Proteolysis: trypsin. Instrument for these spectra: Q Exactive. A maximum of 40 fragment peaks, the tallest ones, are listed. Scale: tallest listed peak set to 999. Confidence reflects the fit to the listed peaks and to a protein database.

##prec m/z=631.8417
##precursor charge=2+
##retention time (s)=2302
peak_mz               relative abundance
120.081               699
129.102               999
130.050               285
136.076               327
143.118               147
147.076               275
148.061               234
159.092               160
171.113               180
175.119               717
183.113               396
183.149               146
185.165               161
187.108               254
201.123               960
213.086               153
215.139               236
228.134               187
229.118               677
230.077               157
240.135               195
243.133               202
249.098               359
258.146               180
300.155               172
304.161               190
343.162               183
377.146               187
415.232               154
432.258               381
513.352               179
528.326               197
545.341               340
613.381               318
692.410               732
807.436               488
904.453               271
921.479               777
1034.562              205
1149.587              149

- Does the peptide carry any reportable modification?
  Modifications to report: none.

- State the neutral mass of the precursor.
  By the relation M = (m/z − 1.00728) × 2, M is 1261.669 Da.

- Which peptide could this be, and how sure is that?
  LDINDFIKER (99%)

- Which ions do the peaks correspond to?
  - 175.119: y1
- 304.161: y2
- 432.258: y3
- 545.341: y4
- 692.410: y5
- 807.436: y6
- 921.479: y7
- 1034.562: y8
- 1149.587: y9
- 229.118: b2
- 415.232: y3-NH3
- 904.453: y7-NH3
- 201.123: a2
- 228.134: int. IN
- 230.077: int. ND
- 240.135: int. KE-H2O
- 258.146: int. KE
- 343.162: int. DIN
- 377.146: int. NDF
- 120.081: immonium F